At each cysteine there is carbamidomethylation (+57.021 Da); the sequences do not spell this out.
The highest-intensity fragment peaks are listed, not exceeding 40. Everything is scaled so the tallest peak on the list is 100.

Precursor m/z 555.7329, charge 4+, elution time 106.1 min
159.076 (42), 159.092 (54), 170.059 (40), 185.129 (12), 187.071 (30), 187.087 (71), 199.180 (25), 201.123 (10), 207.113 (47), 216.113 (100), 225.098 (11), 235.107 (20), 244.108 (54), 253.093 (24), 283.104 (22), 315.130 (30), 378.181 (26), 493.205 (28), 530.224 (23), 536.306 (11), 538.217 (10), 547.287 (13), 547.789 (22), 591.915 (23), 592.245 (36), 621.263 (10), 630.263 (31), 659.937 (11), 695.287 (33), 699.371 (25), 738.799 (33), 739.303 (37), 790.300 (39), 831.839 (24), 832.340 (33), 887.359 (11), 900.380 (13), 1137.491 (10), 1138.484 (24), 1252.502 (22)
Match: GWDAQWSHDFSLCHDCAK
Certainty: 0.99
Also possible: -
Precursor error: +3.4 ppm
Intensity explained: 67%
Bonds covered: 11 of 17
Species: Homo sapiens
Measured neutral mass: 2218.902 Da
Marked peaks:
159.076 42 internal DA-CO
159.092 54 imm. W
170.059 40 ?
185.129 12 ?
187.071 30 internal DA
187.087 71 ?
199.180 25 ?
201.123 10 y2-NH3
207.113 47 internal FS-CO
216.113 100 a2
225.098 11 internal SH
235.107 20 internal FS
244.108 54 b2
253.093 24 internal HD
283.104 22 ?
315.130 30 internal DAQ
378.181 26 y3
493.205 28 y4
530.224 23 ?
536.306 11 ?
538.217 10 ?
547.287 13 ?
547.789 22 ?
591.915 23 ?
592.245 36 ?
621.263 10 y15+++
630.263 31 y5
659.937 11 ?
695.287 33 y11++
699.371 25 ?
738.799 33 y12++
739.303 37 y12++ isotope
790.300 39 y6
831.839 24 y13++
832.340 33 y13++ isotope
887.359 11 y14-NH3++
900.380 13 ?
1137.491 10 y9
1138.484 24 ?
1252.502 22 y10

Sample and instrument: The sample material stems from Homo sapiens. Allele-specific transcription factor binding at colorectal cancer risk SNPs was mapped by DNA pulldown of nuclear extracts from colorectal cancer cell lines with reference or alternate allele oligonucleotides, followed by quantitative proteomics. The design compares the two alleles of each SNP, with rs1800734 studied in most depth across three cell lines. Conditions of this sample: strain: LoVo. The digesting enzyme was trypsin. Precursor fragmentation: HCD.